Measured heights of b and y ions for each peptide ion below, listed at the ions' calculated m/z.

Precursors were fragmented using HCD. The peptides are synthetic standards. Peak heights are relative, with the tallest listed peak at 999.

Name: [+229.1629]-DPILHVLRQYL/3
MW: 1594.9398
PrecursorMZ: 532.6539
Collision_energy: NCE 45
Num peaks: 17
132.102 40 y1
295.165 20 y2
345.197 999 b1
403.242 120 b5^2+
442.250 599 b2
452.776 30 b6^2+
464.772 70 y7^2+
555.334 809 b3
579.325 160 y4
587.369 30 b8^2+
651.398 10 b9^2+
668.418 440 b4
692.409 290 y5
791.477 330 y6
805.477 30 b5
928.536 190 y7
1041.620 60 y8

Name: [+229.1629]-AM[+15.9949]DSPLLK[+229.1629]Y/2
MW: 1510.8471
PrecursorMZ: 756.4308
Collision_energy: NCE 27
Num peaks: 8
301.207 143 b1
539.339 285 y2
563.270 571 b3
650.302 143 b4
652.423 143 y3
665.894 428 b8^2+
862.560 428 y5
949.592 999 y6

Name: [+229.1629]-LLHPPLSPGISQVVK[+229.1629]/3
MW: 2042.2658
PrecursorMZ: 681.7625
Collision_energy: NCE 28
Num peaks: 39
297.202 100 b3^2+
343.254 80 b1
345.729 110 b4^2+
376.276 300 y1
394.255 20 b5^2+
450.797 170 b6^2+
451.797 10 y6^2+
456.338 270 b2
475.344 559 y2
480.308 40 y7^2+
494.313 180 b7^2+
528.834 300 y8^2+
542.839 20 b8^2+
571.350 280 b9^2+
572.350 70 y9^2+
574.413 330 y3
593.397 999 b3
627.892 210 b10^2+
628.892 20 y10^2+
671.408 100 b11^2+
677.419 30 y11^2+
690.450 30 b4
702.471 170 y4
725.945 569 y12^2+
735.438 140 b12^2+
784.972 90 b13^2+
789.503 500 y5
834.506 20 b14^2+
900.587 70 b6
902.587 60 y6
959.609 110 y7
987.619 150 b7
1056.661 310 y8
1141.693 20 b9
1143.693 120 y9
1254.777 40 b10
1256.778 30 y10
1341.809 10 b11
1353.830 40 y11

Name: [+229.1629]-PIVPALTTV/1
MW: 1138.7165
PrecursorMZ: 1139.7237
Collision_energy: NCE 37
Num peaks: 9
219.134 10 y2
327.223 40 b1
440.307 999 b2
539.375 559 b3
601.356 20 y6
636.428 20 b4
707.465 90 b5
820.549 30 b6
921.597 10 b7

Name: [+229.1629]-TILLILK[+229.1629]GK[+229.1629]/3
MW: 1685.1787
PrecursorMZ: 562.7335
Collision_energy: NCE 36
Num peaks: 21
331.218 659 b1
376.276 200 y1
395.781 320 y3^2+
433.297 989 y2
444.302 659 b2
452.323 599 y4^2+
508.865 559 y5^2+
557.386 999 b3
565.407 759 y6^2+
621.949 979 y7^2+
627.452 589 b7^2+
655.962 140 b8^2+
670.470 869 b4
678.491 849 y8^2+
783.554 599 b5
790.555 350 y3
896.638 260 b6
903.639 430 y4
1016.723 280 y5
1129.807 160 y6
1242.891 60 y7